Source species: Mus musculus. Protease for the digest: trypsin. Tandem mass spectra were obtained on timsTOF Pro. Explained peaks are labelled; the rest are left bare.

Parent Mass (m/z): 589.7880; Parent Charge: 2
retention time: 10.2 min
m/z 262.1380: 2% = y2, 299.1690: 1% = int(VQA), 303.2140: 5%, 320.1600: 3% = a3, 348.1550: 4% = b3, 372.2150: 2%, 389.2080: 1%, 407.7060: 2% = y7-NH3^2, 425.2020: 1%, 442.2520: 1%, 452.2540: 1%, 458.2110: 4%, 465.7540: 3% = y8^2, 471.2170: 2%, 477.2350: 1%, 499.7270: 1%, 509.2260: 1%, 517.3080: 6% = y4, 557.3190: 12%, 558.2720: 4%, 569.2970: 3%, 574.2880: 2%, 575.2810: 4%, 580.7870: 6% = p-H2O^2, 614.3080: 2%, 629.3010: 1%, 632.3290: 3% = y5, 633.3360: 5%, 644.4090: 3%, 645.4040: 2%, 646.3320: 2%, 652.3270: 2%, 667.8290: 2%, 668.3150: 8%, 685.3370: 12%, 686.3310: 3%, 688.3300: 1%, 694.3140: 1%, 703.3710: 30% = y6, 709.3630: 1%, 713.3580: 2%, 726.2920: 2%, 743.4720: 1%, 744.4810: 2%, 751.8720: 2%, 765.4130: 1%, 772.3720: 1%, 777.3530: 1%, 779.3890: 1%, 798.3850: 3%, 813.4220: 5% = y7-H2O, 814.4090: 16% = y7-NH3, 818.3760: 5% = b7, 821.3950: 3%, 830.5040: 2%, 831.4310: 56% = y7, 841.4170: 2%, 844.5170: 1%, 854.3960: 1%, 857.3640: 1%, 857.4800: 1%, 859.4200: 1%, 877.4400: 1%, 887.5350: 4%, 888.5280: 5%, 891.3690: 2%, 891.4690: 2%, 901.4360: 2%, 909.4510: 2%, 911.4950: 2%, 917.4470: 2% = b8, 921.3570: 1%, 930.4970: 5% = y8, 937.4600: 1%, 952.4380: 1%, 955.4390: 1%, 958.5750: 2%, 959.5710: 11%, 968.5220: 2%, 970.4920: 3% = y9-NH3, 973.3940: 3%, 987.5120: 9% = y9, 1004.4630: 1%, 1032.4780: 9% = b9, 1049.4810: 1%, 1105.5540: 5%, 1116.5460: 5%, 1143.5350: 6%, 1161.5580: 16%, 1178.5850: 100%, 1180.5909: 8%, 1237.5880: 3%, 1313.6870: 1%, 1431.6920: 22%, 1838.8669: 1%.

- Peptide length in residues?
  Its length is 10 residues.

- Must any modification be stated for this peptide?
  Yes. Modification entry: formylation on the N-terminus.

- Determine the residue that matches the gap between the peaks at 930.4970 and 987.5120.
  A gap of 57.0150 fits glycine (G), residue mass 57.0215.

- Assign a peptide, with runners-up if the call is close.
  [+27.9949]-YGVQADRVDK (high, 85%)